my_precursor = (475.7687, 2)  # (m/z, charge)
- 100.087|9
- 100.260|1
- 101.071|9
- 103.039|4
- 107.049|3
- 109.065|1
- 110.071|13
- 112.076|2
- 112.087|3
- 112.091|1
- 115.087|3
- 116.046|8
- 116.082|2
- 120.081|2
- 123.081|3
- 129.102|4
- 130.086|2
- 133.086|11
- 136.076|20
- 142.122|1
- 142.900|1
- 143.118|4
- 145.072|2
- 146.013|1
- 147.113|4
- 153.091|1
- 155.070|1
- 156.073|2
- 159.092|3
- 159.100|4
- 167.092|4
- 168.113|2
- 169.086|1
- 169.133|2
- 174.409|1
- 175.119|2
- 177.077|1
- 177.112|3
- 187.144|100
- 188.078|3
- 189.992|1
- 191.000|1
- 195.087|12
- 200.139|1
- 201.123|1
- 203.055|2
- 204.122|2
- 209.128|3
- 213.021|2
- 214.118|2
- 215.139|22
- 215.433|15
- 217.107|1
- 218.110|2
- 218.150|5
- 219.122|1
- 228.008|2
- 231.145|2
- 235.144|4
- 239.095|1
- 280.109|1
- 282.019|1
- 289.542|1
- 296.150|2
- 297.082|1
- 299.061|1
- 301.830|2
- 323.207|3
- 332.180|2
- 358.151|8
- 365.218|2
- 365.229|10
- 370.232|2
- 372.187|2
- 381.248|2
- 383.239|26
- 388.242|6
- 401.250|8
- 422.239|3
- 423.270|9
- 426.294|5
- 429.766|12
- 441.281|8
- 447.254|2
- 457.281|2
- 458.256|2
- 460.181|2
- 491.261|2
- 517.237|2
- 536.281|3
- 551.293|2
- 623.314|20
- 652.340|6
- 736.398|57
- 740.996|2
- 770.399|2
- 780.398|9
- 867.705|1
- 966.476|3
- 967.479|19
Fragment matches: 120.081 immonium F; 129.102 y1-H2O; 130.086 y1-NH3; 147.113 y1; 187.144 a2; 200.139 y2-H2O; 201.123 y2-NH3; 215.139 b2; 218.150 y2; 365.218 y3; 372.187 int. ISNG; 422.239 y4; 536.281 y5; 623.314 y6; 736.398 y7
Sequences that fit:
- TIISNGFAK (very strong)
Matched intensity: 39%
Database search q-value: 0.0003
Species: Synechocystis sp.
Order taken from the database: T1-I2

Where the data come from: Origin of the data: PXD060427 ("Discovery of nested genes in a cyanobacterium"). Source species: Synechocystis sp. PCC 6803. Sample conditions: strain: PCC 6803 wild type; material: cells; genotype: wild type carrying rhamnose-inducible FLAG-tagged protein plasmid; medium: CD medium, high-density cultivation; time: 24 h after rhamnose induction; extract: anti-FLAG co-immunoprecipitation eluate. The proteins were cleaved with trypsin. The instrument used was Q Exactive HF. Processing: isotope clusters collapsed and converted to charge 1; other peaks left as measured.